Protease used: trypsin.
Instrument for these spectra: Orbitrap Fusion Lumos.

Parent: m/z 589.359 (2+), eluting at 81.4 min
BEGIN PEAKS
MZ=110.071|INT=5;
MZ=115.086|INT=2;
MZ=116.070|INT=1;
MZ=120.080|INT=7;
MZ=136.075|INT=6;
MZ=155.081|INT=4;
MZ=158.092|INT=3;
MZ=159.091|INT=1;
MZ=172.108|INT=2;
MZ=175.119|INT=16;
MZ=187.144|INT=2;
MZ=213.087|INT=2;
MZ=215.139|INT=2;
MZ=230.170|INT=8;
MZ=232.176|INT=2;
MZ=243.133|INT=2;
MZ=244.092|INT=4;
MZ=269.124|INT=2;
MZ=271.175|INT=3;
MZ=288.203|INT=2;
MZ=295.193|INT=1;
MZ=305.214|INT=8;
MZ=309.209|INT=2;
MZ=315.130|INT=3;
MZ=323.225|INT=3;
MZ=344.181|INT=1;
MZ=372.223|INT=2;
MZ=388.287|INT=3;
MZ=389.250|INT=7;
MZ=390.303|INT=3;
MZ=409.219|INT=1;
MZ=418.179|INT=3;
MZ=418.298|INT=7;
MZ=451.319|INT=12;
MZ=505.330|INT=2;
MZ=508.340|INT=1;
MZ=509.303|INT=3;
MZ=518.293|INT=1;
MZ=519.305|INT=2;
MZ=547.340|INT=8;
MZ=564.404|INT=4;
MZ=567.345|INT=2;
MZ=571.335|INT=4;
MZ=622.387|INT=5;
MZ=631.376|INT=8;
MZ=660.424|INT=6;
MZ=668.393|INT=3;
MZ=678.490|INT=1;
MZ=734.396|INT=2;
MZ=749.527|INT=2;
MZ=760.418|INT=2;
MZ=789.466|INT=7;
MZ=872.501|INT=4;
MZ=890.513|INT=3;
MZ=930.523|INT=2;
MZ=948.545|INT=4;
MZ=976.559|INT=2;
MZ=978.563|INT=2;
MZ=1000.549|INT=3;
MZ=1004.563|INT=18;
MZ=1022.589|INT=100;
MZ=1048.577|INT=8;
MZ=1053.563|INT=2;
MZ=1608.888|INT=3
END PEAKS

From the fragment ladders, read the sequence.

Converting the precursor at m/z 589.359 (2+) to neutral mass gives 1176.703 Da.

Reading from the C-terminal end, the y series starts at water plus a proton (19.018):
y1 175.119: +156.101 = R
y2 288.203: +113.084 = L/I
y3 389.250: +101.047 = T
y4 518.293: +129.043 = E
y5 631.376: +113.083 = L/I
y6 760.418: +129.042 = E
Subtract the last y ion from the whole peptide (MH+): 417.29 = L/I with the terminal +304.21

For the b series, read from the N-terminus and start from a proton (1.007):
b1 418.298: +417.291 = L/I with the terminal +304.21
b2 547.340: +129.042 = E
b3 660.424: +113.084 = L/I
b4 789.466: +129.042 = E
b5 890.513: +101.047 = T
Remainder from the last b ion to MH+ minus water: 269.19 = perhaps L/I + R (order unknown)

So the match is [TMTpro]-LELETLR, and its mass works out to 1176.704 Da. The mass differences alone cannot distinguish L from I.

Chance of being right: 0.99
Assignments: y1 175.12; intact tag 305.21; b2 547.34; y5 631.38; y3 389.25; b1 418.30; b4 789.47; b3 660.42; b5-H2O 872.50; b5 890.51; y1-NH3 158.09; y2-NH3 271.18; a1 390.30; y2 288.20; y6 760.42; y3-NH3 372.22; int LET 344.18; y4 518.29